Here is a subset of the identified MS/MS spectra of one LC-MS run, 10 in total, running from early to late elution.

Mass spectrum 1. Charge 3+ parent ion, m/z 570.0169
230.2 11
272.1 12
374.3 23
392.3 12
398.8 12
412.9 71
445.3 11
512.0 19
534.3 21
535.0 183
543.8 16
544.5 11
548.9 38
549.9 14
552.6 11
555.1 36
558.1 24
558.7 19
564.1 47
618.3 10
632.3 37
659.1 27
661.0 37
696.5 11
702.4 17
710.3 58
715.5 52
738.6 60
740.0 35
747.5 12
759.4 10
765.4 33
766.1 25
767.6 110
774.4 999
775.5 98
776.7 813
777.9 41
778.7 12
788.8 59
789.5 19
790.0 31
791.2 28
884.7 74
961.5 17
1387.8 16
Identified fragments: 884.7 -> y(8) | 659.1 -> y(9)++ | 412.9 -> b(2)++ | 632.3 -> b(6)++ | 661.0 -> b(7)++ | 710.3 -> b(8)++ | 767.6 -> b(9)++ | 564.1 -> precursor-H2O+++
Leading candidate: (+304.21)-SK(+304.21)PTQIGVNR
P(correct): 0.90
Not ruled out: nothing close
Precursor mass error: +0.0 ppm | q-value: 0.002

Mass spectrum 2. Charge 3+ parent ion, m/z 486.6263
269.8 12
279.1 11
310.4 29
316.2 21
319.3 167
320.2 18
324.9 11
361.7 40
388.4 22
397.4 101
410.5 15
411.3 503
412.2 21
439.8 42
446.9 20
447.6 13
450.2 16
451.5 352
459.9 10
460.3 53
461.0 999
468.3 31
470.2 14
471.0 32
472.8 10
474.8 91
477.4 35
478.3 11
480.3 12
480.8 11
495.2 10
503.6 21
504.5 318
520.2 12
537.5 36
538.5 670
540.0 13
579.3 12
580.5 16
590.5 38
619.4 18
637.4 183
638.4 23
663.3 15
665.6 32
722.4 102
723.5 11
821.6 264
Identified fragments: 451.5 -> y(1) | 538.5 -> y(2) | 319.3 -> y(3)++ | 397.4 -> y(5)++ | 665.6 -> b(3) | 722.4 -> b(4) | 361.7 -> b(4)++ | 821.6 -> b(5) | 411.3 -> b(5)++ | 461.0 -> b(6)++ | 504.5 -> b(7)++ | 388.4 -> y(5)-H2O++ | 637.4 -> y(3) or a(3) | 723.5 -> b(4) 13C
Leading candidate: (+304.21)-TVC(+57.02)GVVSK(+304.21)
P(correct): 0.99
Not ruled out: nothing close
Precursor mass error: +0.1 ppm | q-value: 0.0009 | Protein: Hexokinase-1 (Hk1, P17710) | Protein's organism: Mus musculus

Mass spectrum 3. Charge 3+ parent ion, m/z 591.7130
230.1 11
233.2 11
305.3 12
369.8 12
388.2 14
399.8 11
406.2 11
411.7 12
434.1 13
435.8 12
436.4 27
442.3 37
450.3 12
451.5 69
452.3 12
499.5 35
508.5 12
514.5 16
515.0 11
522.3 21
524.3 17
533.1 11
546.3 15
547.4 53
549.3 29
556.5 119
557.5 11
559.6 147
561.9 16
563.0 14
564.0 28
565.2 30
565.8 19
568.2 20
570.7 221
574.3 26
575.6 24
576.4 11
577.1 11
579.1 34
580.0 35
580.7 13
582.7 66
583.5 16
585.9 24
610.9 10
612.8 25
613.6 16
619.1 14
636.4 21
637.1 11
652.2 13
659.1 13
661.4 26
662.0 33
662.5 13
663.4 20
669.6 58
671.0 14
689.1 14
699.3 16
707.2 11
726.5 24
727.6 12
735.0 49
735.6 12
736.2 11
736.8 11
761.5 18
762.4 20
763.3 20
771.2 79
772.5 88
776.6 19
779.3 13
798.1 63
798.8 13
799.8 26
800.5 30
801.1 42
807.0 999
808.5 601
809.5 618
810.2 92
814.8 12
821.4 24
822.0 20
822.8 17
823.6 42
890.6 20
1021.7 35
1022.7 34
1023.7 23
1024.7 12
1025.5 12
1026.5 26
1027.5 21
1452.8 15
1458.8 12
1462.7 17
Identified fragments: 451.5 -> y(1) | 442.3 -> y(2)++ | 499.5 -> y(3)++ | 612.8 -> y(5)++ | 669.6 -> y(6)++ | 436.4 -> b(1) | 549.3 -> b(2) | 663.4 -> b(3) | 662.0 -> b(6)++ | 585.9 -> precursor-H2O+++ | 452.3 -> y(1) 13C
Leading candidate: (+304.21)-MLNINK(+304.21)K(+304.21)
P(correct): 0.90
Not ruled out: nothing close
Precursor mass error: +0.4 ppm | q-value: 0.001 | Protein: Nucleolar transcription factor 1 (Ubtf, P25976) | Protein's organism: Mus musculus

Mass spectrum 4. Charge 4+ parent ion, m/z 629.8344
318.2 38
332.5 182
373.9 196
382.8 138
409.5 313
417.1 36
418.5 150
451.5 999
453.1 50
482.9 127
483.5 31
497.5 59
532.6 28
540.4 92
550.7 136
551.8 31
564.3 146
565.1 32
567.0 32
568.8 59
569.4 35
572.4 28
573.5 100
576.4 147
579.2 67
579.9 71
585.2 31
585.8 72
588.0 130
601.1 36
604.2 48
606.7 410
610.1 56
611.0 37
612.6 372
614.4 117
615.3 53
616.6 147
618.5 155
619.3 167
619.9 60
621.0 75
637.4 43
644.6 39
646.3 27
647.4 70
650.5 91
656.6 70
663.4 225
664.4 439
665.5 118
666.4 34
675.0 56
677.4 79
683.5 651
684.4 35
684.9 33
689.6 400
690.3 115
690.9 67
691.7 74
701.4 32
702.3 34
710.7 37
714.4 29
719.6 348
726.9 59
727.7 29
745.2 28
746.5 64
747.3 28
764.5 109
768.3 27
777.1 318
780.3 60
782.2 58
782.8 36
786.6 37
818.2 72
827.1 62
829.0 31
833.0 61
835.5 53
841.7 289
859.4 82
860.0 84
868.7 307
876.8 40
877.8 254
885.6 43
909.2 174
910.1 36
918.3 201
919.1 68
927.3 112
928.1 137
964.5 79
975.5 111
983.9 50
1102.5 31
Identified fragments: 451.5 -> y(1) | 664.4 -> y(3) | 576.4 -> y(8)++ | 719.6 -> y(11)++ | 777.1 -> y(12)++ | 841.7 -> y(13)++ | 564.3 -> b(2) | 663.4 -> b(3) | 764.5 -> b(4) | 835.5 -> b(5) | 418.5 -> b(5)++ | 964.5 -> b(6) | 619.3 -> b(9)++ | 683.5 -> b(10)++ | 877.8 -> b(14)++ | 927.3 -> y(15)++ or b(15)++ | 565.1 -> b(2) 13C | 665.5 -> y(3) 13C
Leading candidate: (+304.21)-C(+57.02)VVTAEDGTQSEATVNVK(+304.21)
P(correct): 0.99
Not ruled out: nothing close
Precursor mass error: -0.0 ppm | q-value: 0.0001 | Protein: Neural cell adhesion molecule 1 (Ncam1, P13595) | Protein's organism: Mus musculus

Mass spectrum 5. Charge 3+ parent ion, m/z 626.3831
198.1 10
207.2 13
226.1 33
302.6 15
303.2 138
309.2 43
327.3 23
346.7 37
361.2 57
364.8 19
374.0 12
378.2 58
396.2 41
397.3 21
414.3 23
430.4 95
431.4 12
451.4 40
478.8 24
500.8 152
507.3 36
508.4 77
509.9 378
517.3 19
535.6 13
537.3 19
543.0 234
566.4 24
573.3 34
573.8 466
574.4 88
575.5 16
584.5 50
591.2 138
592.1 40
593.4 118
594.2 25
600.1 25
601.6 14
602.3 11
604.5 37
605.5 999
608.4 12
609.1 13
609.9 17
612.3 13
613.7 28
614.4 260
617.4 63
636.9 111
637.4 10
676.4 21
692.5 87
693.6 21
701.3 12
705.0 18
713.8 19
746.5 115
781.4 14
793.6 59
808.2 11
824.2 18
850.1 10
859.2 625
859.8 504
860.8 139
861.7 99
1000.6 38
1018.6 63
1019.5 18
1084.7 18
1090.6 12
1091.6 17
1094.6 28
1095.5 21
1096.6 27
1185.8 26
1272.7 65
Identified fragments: 451.4 -> y(1) | 508.4 -> y(2) | 605.5 -> y(3) | 303.2 -> y(3)++ | 692.5 -> y(4) | 346.7 -> y(4)++ | 793.6 -> y(5) | 1018.6 -> y(8) | 509.9 -> y(8)++ | 566.4 -> y(9)++ | 746.5 -> b(4) | 859.8 -> b(5) | 430.4 -> b(5)++ | 478.8 -> b(6)++ | 507.3 -> b(7)++ | 543.0 -> b(8)++ | 1185.8 -> b(9) | 593.4 -> b(9)++ | 1272.7 -> b(10) | 636.9 -> b(10)++ | 1000.6 -> y(8)-H2O | 500.8 -> y(8)-H2O++ | 584.5 -> b(9)-H2O++ | 676.4 -> b(11)-H2O++ | 693.6 -> y(4) 13C | 860.8 -> b(5) 13C | 1019.5 -> y(8) 13C
Leading candidate: (+304.21)-VITQIPGATSPGK(+304.21)
P(correct): 0.99
Not ruled out: nothing close
Precursor mass error: -0.2 ppm | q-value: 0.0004 | Protein: G protein-regulated inducer of neurite outgrowth 1 (Gprin1, Q3UNH4) | Protein's organism: Mus musculus

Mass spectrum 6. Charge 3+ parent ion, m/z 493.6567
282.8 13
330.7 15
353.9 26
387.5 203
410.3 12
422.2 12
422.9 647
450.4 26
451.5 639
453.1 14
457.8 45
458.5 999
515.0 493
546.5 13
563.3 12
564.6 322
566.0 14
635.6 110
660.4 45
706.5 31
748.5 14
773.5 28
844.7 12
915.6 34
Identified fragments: 451.5 -> y(1) | 564.6 -> y(2) | 635.6 -> y(3) | 844.7 -> b(5) | 422.9 -> b(5)++ | 915.6 -> b(6) | 458.5 -> b(6)++ | 515.0 -> b(7)++
Leading candidate: (+304.21)-IQALNALK(+304.21)
P(correct): 0.90
Not ruled out: (+304.21)-RAALQALK(+304.21) [0.05]
The fragments do not clearly separate these candidates.
Precursor mass error: +0.4 ppm | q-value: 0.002 | Protein: Armadillo repeat-containing protein 12 (Armc12, Q80X86) | Protein's organism: Mus musculus

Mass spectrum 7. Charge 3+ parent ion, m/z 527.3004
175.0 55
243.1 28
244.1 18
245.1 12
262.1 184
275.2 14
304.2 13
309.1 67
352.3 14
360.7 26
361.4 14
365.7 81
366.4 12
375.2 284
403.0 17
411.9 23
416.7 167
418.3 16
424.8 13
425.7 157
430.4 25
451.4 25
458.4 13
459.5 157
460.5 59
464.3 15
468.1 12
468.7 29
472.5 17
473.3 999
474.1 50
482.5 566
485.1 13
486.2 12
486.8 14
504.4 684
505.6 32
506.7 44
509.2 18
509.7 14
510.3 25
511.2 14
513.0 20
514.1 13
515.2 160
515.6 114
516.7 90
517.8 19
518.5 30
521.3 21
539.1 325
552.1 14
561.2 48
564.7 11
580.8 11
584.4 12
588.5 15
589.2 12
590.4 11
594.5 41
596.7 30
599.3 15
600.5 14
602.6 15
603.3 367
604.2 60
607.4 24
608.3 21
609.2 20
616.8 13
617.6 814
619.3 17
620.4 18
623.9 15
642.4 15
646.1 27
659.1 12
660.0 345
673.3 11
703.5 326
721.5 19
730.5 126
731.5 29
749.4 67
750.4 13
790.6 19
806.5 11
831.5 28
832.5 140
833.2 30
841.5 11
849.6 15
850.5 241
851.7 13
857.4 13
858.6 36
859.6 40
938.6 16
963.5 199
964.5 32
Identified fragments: 175.0 -> y(1) | 262.1 -> y(2) | 375.2 -> y(3) | 504.4 -> y(4) | 617.6 -> y(5) | 730.5 -> y(6) | 365.7 -> y(6)++ | 831.5 -> y(7) | 749.4 -> b(4) | 850.5 -> b(5) | 425.7 -> b(5)++ | 963.5 -> b(6) | 482.5 -> b(6)++ | 539.1 -> b(7)++ | 603.3 -> b(8)++ | 660.0 -> b(9)++ | 703.5 -> b(10)++ | 832.5 -> b(5)-H2O | 473.3 -> b(6)-H2O++ | 594.5 -> b(8)-H2O++ | 416.7 -> y(7)++ or b(5)-H2O++ | 750.4 -> b(4) 13C | 851.7 -> b(5) 13C | 964.5 -> b(6) 13C
Leading candidate: (+304.21)-LSDETLLEISR
P(correct): 0.99
Not ruled out: nothing close
Precursor mass error: +0.3 ppm | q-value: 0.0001 | Protein: Hexokinase-2 (Hk2, O08528) | Protein's organism: Mus musculus

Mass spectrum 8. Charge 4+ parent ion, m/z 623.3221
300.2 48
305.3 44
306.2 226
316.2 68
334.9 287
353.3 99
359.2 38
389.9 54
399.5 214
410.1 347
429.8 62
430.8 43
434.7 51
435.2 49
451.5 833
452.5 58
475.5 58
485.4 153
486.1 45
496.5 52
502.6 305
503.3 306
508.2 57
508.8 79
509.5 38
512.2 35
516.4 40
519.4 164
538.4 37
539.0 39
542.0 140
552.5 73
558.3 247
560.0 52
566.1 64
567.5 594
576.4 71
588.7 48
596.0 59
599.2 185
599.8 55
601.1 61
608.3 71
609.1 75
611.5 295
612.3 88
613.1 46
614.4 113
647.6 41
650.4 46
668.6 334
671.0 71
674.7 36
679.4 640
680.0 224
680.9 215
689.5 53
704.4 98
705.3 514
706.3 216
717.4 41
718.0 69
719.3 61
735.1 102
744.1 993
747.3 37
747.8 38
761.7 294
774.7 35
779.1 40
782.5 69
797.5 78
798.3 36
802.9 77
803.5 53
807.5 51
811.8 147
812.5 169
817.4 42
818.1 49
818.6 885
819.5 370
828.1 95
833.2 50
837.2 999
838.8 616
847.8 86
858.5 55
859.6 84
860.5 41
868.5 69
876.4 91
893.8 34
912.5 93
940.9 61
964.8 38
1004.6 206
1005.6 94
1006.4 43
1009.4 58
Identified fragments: 451.5 -> y(1) | 611.5 -> y(2) | 306.2 -> y(2)++ | 668.6 -> y(3) | 334.9 -> y(3)++ | 797.5 -> y(4) | 399.5 -> y(4)++ | 868.5 -> y(5) | 485.4 -> y(6)++ | 542.0 -> y(7)++ | 679.4 -> y(9)++ | 744.1 -> y(10)++ | 837.2 -> y(11)++ | 519.4 -> b(2) | 818.6 -> b(4) | 1004.6 -> b(5) | 705.3 -> b(8)++ | 761.7 -> b(9)++ | 847.8 -> b(11)++ | 735.1 -> y(10)-H2O++ | 828.1 -> y(11)-H2O++ | 838.8 -> b(11)-H2O++ | 452.5 -> y(1) 13C | 612.3 -> y(2) 13C | 798.3 -> y(4) 13C | 819.5 -> b(4) 13C | 1005.6 -> b(5) 13C
Leading candidate: (+304.21)-TLWLWEC(+57.02)DITAEGC(+57.02)K(+304.21)
P(correct): 0.99
Not ruled out: nothing close
Precursor mass error: +0.5 ppm | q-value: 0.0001 | Protein: Ribonuclease inhibitor (Rnh1, Q91VI7) | Protein's organism: Mus musculus

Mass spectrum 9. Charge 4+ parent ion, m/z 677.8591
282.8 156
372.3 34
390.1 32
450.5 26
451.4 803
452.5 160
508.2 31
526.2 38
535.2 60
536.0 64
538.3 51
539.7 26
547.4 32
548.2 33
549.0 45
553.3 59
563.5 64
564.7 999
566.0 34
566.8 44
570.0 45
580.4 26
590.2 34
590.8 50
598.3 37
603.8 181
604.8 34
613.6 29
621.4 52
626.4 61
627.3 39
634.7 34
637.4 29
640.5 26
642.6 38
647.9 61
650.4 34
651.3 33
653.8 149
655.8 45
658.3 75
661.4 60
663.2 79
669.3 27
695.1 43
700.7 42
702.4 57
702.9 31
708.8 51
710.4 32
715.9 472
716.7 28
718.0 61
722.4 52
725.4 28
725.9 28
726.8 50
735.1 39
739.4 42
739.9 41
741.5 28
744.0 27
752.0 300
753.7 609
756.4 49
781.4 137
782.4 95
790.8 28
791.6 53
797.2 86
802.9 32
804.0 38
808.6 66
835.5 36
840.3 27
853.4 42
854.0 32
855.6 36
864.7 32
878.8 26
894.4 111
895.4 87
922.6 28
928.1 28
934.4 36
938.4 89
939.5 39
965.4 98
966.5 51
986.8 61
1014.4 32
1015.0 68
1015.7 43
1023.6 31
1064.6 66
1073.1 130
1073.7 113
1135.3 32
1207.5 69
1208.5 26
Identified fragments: 451.4 -> y(1) | 564.7 -> y(2) | 282.8 -> y(2)++ | 603.8 -> y(9)++ | 653.8 -> y(10)++ | 390.1 -> b(3) | 553.3 -> b(4) | 781.4 -> b(6) | 894.4 -> b(7) | 965.4 -> b(8) | 1207.5 -> b(10) | 1073.1 -> b(20)++ | 452.5 -> y(1) 13C | 966.5 -> b(8) 13C | 1208.5 -> b(10) 13C
Leading candidate: (+42.01)-MESYDIIANQPVVIDNGSGVIK(+304.21)
P(correct): 0.99
Not ruled out: nothing close
Precursor mass error: +0.4 ppm | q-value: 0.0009 | Protein: Beta-centractin (Actr1b, Q8R5C5) | Protein's organism: Mus musculus

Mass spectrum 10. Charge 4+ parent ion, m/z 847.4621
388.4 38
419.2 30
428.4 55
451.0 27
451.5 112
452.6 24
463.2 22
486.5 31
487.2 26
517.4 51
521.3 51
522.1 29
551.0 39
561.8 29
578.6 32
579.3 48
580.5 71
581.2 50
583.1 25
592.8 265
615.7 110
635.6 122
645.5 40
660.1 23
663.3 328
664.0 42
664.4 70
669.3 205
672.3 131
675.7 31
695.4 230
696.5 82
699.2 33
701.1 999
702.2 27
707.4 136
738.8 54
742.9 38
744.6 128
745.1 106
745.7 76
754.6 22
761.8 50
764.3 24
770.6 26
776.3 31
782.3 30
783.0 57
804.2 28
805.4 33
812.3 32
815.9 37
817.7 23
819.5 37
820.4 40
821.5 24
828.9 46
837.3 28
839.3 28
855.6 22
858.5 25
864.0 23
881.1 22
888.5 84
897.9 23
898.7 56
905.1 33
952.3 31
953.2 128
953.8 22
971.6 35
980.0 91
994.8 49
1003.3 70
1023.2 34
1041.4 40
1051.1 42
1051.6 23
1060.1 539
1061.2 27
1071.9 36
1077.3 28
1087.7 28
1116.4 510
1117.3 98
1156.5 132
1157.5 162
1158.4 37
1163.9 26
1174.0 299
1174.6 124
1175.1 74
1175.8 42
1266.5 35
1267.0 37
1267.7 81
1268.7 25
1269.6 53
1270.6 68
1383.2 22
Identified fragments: 451.5 -> y(1) | 580.5 -> y(2) | 695.4 -> y(3) | 1041.4 -> y(5) | 1156.5 -> y(6) | 1269.6 -> y(7) | 635.6 -> y(7)++ | 517.4 -> b(2) | 858.5 -> b(5) | 971.6 -> b(6) | 1116.4 -> b(14)++ | 1174.0 -> b(15)++ | 452.6 -> y(1) 13C | 696.5 -> y(3) 13C
Leading candidate: (+304.21)-IVPDEIEEIK(+304.21)ETLIDWC(+57.02)DEK(+304.21)
P(correct): 0.99
Not ruled out: nothing close
Precursor mass error: +1.3 ppm | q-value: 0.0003 | Protein: Gephyrin (Gphn, Q8BUV3) | Protein's organism: Mus musculus

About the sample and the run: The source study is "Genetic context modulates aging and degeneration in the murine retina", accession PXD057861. Source species: Mus musculus. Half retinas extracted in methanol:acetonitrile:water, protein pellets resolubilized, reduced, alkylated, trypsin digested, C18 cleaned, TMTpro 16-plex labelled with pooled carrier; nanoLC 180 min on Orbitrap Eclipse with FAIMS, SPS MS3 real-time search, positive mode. Sample conditions: material: retina; mixed conditions: nine mouse strains at 4, 12 and 18 months, both sexes, plus pooled carrier channel. Digestion: trypsin. Mass spectrometer: Orbitrap Eclipse. Fragmentation method: CID. Fragment tolerance: 0.5 m/z.